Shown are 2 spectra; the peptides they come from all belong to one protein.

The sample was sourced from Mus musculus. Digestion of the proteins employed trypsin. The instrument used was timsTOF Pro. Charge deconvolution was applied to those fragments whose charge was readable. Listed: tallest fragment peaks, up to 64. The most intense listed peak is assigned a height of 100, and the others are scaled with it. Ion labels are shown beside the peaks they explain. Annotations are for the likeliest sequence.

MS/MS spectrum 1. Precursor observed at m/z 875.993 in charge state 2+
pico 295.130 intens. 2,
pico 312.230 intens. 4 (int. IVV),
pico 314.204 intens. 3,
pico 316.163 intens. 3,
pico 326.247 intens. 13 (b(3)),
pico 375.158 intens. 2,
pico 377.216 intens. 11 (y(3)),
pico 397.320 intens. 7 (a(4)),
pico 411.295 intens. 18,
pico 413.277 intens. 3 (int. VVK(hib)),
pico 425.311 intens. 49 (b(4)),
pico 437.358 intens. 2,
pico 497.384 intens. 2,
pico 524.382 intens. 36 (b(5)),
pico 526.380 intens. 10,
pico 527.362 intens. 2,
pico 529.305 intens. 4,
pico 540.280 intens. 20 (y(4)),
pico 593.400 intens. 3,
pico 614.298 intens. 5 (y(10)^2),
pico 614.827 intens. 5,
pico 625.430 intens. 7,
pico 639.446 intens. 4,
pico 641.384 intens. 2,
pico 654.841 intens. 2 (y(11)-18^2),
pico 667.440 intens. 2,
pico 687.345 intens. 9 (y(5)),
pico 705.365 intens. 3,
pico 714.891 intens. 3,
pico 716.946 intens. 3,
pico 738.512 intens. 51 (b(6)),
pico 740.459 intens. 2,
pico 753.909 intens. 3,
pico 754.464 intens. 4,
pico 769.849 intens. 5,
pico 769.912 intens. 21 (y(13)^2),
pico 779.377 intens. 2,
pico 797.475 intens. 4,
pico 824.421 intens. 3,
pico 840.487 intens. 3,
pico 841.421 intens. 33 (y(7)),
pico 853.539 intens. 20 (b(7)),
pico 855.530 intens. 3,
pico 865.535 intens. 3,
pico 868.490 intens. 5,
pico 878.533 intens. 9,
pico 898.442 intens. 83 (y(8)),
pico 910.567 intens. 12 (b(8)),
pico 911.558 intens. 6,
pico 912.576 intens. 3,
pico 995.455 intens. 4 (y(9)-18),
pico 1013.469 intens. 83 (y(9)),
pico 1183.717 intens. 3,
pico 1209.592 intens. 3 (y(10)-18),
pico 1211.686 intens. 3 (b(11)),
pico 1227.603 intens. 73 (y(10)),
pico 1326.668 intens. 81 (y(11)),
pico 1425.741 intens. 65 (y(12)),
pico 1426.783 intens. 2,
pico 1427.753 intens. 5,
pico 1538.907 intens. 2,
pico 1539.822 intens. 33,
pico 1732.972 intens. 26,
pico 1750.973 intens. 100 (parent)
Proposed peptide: VIIVVK(hib)DGPGFYTTR
Confidence: fairly high
Runners-up: none found

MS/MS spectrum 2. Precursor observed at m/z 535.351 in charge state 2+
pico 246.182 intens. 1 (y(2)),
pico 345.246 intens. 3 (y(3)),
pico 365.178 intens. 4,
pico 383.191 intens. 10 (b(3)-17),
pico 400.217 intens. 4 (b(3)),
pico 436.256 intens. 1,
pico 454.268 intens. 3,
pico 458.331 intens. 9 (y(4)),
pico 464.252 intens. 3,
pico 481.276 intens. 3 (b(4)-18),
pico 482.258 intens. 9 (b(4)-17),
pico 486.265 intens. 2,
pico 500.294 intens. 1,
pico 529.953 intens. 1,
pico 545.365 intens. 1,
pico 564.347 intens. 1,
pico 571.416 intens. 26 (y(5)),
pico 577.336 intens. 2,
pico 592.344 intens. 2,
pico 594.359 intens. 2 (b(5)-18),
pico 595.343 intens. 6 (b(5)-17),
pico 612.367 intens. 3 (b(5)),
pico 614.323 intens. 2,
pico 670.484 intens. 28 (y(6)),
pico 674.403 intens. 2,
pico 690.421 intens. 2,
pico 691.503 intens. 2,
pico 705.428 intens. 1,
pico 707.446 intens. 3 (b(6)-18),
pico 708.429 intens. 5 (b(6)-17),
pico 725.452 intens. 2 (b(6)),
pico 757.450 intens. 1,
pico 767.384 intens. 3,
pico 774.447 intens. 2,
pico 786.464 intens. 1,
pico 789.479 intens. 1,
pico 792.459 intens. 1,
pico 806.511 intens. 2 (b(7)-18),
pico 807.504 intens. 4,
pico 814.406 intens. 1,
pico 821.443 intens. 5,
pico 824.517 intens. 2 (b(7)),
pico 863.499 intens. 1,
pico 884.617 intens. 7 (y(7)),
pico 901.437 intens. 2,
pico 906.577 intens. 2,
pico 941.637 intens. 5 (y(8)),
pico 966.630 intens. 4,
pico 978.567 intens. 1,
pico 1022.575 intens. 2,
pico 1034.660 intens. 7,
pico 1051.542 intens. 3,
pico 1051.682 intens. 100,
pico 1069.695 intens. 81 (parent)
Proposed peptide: QGK(hib)VIIVVK
Confidence: fairly high
Runners-up: none found

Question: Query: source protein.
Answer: Trifunctional enzyme subunit alpha, mitochondrial (Hadha, Q8BMS1).

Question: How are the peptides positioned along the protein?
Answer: QGKVIIVVK (532-540), VIIVVKDGPGFYTTR (535-549).

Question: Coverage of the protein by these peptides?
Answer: Of the 763 residues in the protein, the peptides cover 18, or 2%.